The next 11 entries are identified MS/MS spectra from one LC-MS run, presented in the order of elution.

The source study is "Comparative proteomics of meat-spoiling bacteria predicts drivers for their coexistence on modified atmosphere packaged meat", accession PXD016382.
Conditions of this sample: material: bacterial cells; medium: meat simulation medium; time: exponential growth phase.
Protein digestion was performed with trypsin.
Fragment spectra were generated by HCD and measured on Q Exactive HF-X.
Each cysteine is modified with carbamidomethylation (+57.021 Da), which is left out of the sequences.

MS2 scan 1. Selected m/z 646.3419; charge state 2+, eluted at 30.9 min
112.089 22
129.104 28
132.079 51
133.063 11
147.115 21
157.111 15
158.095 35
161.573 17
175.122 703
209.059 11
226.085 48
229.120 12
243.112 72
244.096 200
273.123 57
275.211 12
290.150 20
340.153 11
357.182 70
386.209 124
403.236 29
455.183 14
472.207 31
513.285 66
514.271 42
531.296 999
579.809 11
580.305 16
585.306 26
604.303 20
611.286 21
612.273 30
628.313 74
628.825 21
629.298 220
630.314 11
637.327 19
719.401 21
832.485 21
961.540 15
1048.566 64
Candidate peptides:
#1 NQSELSDELKK selected as M+1 (probable)
Interpreted peaks: 129.104: y1-H2O; 147.115: y1; 226.085: b2-NH3; 243.112: b2; 275.211: y2; 579.809: y10-H2O^2; 580.305: y10-NH3^2; 637.327: p-NH3^2; 719.401: y6; 832.485: y7; 961.540: y8; 1048.566: y9

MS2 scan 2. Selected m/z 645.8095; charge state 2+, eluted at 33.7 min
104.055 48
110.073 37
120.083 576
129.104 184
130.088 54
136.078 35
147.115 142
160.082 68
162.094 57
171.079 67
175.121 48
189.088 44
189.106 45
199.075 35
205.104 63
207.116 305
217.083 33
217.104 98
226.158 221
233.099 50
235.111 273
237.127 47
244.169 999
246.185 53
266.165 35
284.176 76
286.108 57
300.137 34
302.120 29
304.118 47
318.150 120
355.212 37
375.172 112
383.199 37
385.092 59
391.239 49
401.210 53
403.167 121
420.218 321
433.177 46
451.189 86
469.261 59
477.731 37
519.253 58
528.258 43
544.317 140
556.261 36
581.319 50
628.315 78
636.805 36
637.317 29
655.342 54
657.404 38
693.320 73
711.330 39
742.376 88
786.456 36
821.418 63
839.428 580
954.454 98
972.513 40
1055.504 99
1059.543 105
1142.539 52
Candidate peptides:
#1 FSTDPSWNAHK selected as M+1 (secure)
Interpreted peaks: 110.073: immonium H; 120.083: immonium F; 129.104: y1-H2O; 130.088: y1-NH3; 147.115: y1; 171.079: ST-H2O internal; 189.088: ST internal; 199.075: TD-H2O internal; 207.116: a2; 217.083: TD internal; 235.111: b2; 266.165: y2-H2O; 284.176: y2; 286.108: STD-H2O internal; 304.118: STD internal; 318.150: b3-H2O; 355.212: y3; 420.218: y7^2; 433.177: b4-H2O; 451.189: b4; 469.261: y4; 477.731: y8^2; 519.253: y9-H2O^2; 528.258: y9^2; 556.261: PSWNA internal; 655.342: y5; 693.320: PSWNAH internal; 742.376: y6; 821.418: y7-H2O; 839.428: y7; 954.454: y8; 1055.504: y9; 1142.539: y10

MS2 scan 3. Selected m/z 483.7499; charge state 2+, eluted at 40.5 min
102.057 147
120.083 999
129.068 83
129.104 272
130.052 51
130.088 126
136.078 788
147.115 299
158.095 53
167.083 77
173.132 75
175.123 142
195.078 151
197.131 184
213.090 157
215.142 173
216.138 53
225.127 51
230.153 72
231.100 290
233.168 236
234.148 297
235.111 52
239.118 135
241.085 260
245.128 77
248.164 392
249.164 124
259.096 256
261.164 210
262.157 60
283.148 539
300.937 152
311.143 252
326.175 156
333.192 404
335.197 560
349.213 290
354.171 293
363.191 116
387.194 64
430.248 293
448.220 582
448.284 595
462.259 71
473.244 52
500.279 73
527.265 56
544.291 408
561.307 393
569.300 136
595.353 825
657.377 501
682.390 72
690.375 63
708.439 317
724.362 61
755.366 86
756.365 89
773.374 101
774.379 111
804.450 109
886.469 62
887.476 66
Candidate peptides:
#1 EIDFVN(+0.98)TK (probable)
Interpreted peaks: 102.057: a1; 120.083: immonium F; 129.104: y1-H2O; 130.088: y1-NH3; 147.115: y1; 215.142: a2; 225.127: b2-H2O; 230.153: y2-H2O; 248.164: y2; 354.171: y6-NH3^2; 363.191: y3; 462.259: y4; 724.362: y6

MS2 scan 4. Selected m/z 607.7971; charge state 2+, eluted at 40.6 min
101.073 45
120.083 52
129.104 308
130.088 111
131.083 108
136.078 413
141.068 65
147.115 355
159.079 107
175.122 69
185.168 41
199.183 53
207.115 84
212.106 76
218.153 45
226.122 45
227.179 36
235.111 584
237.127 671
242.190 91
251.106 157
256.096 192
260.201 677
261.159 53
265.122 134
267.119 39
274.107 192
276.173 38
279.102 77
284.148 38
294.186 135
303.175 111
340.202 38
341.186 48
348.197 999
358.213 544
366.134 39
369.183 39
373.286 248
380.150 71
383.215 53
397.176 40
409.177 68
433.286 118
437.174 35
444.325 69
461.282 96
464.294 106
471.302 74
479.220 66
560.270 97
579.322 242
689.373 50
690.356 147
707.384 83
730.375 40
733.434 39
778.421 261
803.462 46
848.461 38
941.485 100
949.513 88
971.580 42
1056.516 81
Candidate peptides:
#1 ASDYAQN(+0.98)GIFK (secure)
Interpreted peaks: 101.073: immonium Q; 120.083: immonium F; 129.104: y1-H2O; 130.088: y1-NH3; 131.083: a2; 136.078: immonium Y; 141.068: b2-H2O; 147.115: y1; 159.079: b2; 256.096: b3-H2O; 274.107: b3; 276.173: y2-H2O; 294.186: y2; 366.134: SDY internal; 409.177: a4; 437.174: b4; 464.294: y4; 579.322: y5; 690.356: y6-NH3; 707.384: y6; 778.421: y7; 941.485: y8; 1056.516: y9

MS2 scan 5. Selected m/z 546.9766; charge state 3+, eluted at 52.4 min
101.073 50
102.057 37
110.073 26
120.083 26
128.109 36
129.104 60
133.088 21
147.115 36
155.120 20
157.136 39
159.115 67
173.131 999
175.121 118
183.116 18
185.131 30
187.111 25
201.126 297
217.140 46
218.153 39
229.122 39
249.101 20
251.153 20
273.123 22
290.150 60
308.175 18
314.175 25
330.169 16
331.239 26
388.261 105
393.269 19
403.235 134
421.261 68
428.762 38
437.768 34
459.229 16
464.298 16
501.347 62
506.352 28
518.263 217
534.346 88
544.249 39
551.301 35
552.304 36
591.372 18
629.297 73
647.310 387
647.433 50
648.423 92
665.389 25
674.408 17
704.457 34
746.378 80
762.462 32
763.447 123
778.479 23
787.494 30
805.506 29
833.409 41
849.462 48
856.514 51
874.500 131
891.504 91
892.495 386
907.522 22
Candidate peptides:
#1 LGIHILGTSVEDLDR selected as M+1 (secure)
Interpreted peaks: 102.057: immonium E; 110.073: immonium H; 175.121: y1; 273.123: y2-NH3; 290.150: y2; 308.175: GIH internal; 393.269: a4; 403.235: y3; 421.261: b4; 437.768: b9-H2O^2; 506.352: a5; 518.263: y4; 534.346: b5; 629.297: y5-H2O; 647.310: y5; 647.433: b6; 704.457: b7; 746.378: y6; 787.494: b8-H2O; 805.506: b8; 833.409: y7

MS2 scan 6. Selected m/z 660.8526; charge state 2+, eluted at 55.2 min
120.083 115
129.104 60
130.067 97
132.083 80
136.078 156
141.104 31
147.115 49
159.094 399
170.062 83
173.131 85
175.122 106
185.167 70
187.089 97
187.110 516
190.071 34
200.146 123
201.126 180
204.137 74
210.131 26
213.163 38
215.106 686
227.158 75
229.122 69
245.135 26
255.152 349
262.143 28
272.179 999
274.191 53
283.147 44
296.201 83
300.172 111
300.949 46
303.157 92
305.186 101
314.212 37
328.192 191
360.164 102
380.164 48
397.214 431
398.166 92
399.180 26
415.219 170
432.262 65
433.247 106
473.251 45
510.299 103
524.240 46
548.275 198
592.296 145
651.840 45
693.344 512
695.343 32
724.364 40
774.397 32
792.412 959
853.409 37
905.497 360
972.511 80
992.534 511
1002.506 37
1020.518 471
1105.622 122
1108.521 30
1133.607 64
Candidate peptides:
#1 WIDLMIDQTGK selected as M+1 (probable)
Interpreted peaks: 129.104: y1-H2O; 147.115: y1; 159.094: immonium W; 187.110: y2-NH3; 204.137: y2; 272.179: a2; 300.172: b2; 305.186: y3; 360.164: DLM internal; 433.247: y4; 473.251: IDLM internal; 548.275: y5; 774.397: y7-H2O; 905.497: y8; 1002.506: y9-H2O; 1020.518: y9; 1133.607: y10

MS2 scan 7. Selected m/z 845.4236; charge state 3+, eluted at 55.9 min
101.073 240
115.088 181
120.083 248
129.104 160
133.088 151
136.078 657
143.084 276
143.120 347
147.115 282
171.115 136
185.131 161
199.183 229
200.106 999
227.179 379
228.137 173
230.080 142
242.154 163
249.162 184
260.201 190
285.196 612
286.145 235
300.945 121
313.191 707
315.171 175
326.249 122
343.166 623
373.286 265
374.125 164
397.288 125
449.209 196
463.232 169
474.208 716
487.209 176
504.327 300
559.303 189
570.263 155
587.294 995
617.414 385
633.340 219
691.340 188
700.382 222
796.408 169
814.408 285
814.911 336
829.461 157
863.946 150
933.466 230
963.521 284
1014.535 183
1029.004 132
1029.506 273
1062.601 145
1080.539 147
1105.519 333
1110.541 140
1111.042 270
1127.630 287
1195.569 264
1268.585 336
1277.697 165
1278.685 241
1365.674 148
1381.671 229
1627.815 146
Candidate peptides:
#1 AAGLYDNTVFVLYGDHYGISNSR selected as M+2 (secure)
Interpreted peaks: 115.088: a2; 120.083: immonium F; 136.078: immonium Y; 143.084: b2; 200.106: b3; 242.154: AGL internal; 285.196: a4; 313.191: b4; 315.171: NTV internal; 449.209: GLYD internal; 463.232: y4; 633.340: y6; 691.340: y12^2; 796.408: y7; 814.408: y14^2; 814.911: y14^2+i; 863.946: y15^2; 933.466: y8; 1029.004: y18^2; 1029.506: y18^2+i; 1105.519: y10; 1110.541: y19^2; 1111.042: y19^2+i; 1268.585: y11; 1381.671: y12; 1627.815: y14

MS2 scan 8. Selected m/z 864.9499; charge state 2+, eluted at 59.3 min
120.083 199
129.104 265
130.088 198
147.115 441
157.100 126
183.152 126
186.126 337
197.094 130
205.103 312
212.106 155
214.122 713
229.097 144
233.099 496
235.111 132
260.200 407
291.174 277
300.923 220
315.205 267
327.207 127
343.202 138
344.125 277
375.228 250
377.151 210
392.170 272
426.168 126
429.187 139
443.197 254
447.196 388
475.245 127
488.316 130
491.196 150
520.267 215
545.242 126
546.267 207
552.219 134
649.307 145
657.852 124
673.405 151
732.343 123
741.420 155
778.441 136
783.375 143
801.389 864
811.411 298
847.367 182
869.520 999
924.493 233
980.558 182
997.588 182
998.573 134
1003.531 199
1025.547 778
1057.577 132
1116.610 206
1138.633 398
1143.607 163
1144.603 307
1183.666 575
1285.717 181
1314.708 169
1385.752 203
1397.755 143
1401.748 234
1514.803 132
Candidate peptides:
#1 VNNDFITLCYIDLK selected as M+1 (secure)
Interpreted peaks: 120.083: immonium F; 129.104: y1-H2O; 130.088: y1-NH3; 147.115: y1; 186.126: a2; 197.094: b2-NH3; 214.122: b2; 260.200: y2; 344.125: NND internal; 375.228: y3; 377.151: NDF internal; 426.168: b4-NH3; 443.197: b4; 488.316: y4; 491.196: NNDF internal; 552.219: CYID internal; 811.411: y6; 924.493: y7; 1025.547: y8; 1138.633: y9

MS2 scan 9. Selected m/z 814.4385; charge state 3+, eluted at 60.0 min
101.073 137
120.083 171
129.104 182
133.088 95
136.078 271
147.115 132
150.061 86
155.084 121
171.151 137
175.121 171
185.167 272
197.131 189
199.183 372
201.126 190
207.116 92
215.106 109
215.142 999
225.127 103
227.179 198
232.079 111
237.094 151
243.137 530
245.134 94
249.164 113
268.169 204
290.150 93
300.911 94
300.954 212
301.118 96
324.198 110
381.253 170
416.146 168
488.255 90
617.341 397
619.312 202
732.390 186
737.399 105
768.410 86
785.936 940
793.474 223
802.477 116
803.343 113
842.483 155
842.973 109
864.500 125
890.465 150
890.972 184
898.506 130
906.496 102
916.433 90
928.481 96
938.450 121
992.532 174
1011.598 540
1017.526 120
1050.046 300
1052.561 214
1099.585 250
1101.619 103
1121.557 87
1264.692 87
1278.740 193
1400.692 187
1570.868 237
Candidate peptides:
#1 EIVDGDQIPQSLKDAVISIEDR selected as M+1 (secure)
Interpreted peaks: 101.073: immonium Q; 175.121: y1; 215.142: a2; 225.127: b2-H2O; 243.137: b2; 290.150: y2; 301.118: GDQ internal; 324.198: b3-H2O; 416.146: DGDQ internal; 619.312: y5; 732.390: y6; 737.399: y13^2; 785.936: y14^2; 842.483: y15^2; 906.496: y16^2; 992.532: y18^2; 1017.526: y9; 1050.046: y19^2; 1099.585: y20^2; 1570.868: y14

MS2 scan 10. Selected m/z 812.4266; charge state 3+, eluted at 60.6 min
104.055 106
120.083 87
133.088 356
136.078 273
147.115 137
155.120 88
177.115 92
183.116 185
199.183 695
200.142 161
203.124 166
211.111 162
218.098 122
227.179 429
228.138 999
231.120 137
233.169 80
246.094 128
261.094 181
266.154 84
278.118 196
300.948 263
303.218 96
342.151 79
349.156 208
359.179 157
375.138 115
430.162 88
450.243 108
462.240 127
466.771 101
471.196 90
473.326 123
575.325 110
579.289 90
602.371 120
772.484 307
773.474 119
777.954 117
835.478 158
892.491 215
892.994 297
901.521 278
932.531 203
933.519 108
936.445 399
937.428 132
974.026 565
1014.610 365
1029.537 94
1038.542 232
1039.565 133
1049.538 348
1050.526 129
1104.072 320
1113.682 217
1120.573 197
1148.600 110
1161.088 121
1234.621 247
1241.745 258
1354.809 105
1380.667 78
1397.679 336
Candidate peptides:
#1 INMEYNDEAIQVLEGLEAVRK selected as M+1 (secure)
Interpreted peaks: 104.055: immonium M; 136.078: immonium Y; 147.115: y1; 200.142: a2; 211.111: b2-NH3; 218.098: NM-CO internal; 228.138: b2; 246.094: NM internal; 261.094: ME internal; 278.118: YN internal; 303.218: y2; 342.151: b3-NH3; 359.179: b3; 375.138: NME internal; 430.162: NDEA internal; 471.196: b4-NH3; 473.326: y4; 602.371: y5; 772.484: y7; 777.954: y14^2; 835.478: y15^2; 892.491: y16^2; 892.994: y16^2+i; 901.521: y8; 974.026: y17^2; 1014.610: y9; 1029.537: y18-H2O^2; 1038.542: y18^2; 1104.072: y19^2; 1113.682: y10; 1161.088: y20^2; 1241.745: y11; 1354.809: y12

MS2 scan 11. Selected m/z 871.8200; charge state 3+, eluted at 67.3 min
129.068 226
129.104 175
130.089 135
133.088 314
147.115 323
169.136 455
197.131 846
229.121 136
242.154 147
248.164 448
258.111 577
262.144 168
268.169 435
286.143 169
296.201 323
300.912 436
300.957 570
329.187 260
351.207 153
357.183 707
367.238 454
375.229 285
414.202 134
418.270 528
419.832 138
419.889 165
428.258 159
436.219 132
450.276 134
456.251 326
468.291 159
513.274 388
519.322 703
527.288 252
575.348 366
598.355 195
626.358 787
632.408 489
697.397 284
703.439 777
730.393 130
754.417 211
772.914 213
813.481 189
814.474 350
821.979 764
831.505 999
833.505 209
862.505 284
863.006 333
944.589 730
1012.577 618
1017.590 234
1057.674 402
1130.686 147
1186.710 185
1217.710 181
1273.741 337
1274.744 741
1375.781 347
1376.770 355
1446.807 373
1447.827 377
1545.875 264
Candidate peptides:
#1 AGEVVGIAGIDGNGQSELIQAITGLTK selected as M+2 (probable)
#2 AGEVVGIAGIDGN(+0.98)GQSELIQAITGLTK selected as M+1 (outside chance)
Interpreted peaks (top candidate): 129.068: b2; 129.104: y1-H2O; 130.089: y1-NH3; 147.115: y1; 229.121: EV internal; 242.154: IQ internal; 248.164: y2; 258.111: b3; 286.143: GEV internal; 329.187: a4; 357.183: b4; 418.270: y4; 428.258: a5; 456.251: b5; 513.274: b6; 519.322: y5; 626.358: b7; 632.408: y6; 697.397: b8; 703.439: y7; 754.417: b9; 814.474: y8-NH3; 831.505: y8; 944.589: y9; 1057.674: y10; 1186.710: y11; 1273.741: y12; 1274.744: y12+i